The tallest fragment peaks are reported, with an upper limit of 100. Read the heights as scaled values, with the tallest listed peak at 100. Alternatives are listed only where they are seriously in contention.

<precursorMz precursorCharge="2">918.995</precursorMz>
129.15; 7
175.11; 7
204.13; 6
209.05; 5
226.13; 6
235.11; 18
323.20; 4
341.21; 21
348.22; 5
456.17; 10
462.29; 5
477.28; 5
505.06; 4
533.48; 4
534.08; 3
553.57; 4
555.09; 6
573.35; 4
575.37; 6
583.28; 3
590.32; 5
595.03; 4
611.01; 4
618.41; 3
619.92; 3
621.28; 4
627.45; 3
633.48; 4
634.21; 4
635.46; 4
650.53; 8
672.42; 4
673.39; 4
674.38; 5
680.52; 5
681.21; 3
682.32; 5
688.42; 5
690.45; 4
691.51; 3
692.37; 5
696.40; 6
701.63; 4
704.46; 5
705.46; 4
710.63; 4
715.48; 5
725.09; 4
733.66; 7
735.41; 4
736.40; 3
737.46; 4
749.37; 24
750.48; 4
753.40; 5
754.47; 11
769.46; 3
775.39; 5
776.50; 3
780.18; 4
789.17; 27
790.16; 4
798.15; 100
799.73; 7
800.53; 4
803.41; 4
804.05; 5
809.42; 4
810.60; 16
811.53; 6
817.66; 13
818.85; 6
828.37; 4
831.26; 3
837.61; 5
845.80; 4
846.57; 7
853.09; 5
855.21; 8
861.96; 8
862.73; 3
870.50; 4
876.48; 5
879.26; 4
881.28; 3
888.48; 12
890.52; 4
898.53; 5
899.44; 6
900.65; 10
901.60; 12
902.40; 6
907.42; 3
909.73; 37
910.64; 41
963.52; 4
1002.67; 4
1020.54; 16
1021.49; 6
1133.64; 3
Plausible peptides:
#1 NKPHLNIGTIGHVDHGK	very high, 99%
PTMs: none | Molecular formula: C80H129N27O23 | Backbone bonds with an ion: 11 of 16 | Observed mass: 1835.975 Da | Stretches of unproven order: N1-K2, P3-H4, T9-I10, H12-V13, G16-K17
Annotated peaks:
- 798.15: y15(2+)
- 909.73: p-H2O(2+)
- 789.17: y15-H2O(2+)
- 749.37: y7
- 341.21: y3
- 1020.54: y10
- 817.66: b15(2+) or b7
- 456.17: y4
- 129.15: y1-H2O
- 226.13: b2-NH3
- 204.13: y2
- 1021.49: y10+i
- 674.38: y6-H2O
- 704.46: b6
- 590.32: b5
- 692.37: y6
- 477.28: b4
- 573.35: b5-NH3
- 750.48: y7+i
- 963.52: y9
- 1133.64: y11

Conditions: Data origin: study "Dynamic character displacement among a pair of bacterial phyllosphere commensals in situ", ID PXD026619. Species listed for the study: Rhizobium sp. Leaf68 and Sphingomonas sp. Leaf257. Enzyme used for proteolysis: trypsin. Which instrument and fragmentation? Orbitrap Fusion and HCD. The fragment scans are low resolution (about ±0.5 m/z).